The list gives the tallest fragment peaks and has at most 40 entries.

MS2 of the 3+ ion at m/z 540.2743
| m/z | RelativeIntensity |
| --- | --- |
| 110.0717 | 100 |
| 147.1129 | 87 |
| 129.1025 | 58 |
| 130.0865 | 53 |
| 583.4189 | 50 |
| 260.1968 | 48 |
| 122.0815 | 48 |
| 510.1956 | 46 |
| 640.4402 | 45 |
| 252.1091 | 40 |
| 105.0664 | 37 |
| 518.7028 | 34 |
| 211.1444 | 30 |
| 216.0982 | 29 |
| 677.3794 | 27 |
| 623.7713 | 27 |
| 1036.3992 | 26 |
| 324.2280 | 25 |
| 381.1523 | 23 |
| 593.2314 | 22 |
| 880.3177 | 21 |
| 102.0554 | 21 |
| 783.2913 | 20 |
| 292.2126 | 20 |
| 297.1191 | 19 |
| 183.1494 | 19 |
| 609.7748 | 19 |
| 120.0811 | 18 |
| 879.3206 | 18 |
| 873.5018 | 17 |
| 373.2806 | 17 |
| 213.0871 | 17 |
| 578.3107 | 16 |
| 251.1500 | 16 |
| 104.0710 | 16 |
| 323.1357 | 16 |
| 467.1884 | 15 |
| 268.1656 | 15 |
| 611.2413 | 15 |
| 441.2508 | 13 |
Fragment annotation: 147.11 y1+ +K | 260.20 y2+ +I | 373.28 y3+ +I | 583.42 y5+ +PL | 292.21 y5++ | 640.44 y6+ +G | 252.11 b2+ +HN | 381.15 b3+ +E | 510.20 b4+ +E | 611.24 b5+ +T | 783.29 b7+ +GD | 1036.40 b10+ +N[-17.0265]VG | 518.70 b10++ | 623.77 b12++ +PL | 129.10 y1-H2O+ | 130.09 y1-NH3+ | 593.23 b5-H2O+ | 297.12 b5-H2O++ | 183.15 internal-PL-CO | 211.14 internal-PL | 268.17 internal-GPL | 324.23 internal-PLI | 102.06 imm E | 110.07 imm H
Suggested sequence: HNEETGDN[-17.0265]VGPLIIK
Estimated confidence: 75%
Measured neutral mass: 1617.801 Da

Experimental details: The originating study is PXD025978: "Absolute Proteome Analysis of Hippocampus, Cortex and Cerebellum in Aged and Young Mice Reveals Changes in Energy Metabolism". The sample comes from Mus musculus. Experimental condition: strain: C57BL/10J; extract: SDS lysate, MED FASP LysC and trypsin digest. The peptides come from proteins digested with trypsin. MS/MS on Q Exactive HF, fragmentation by HCD.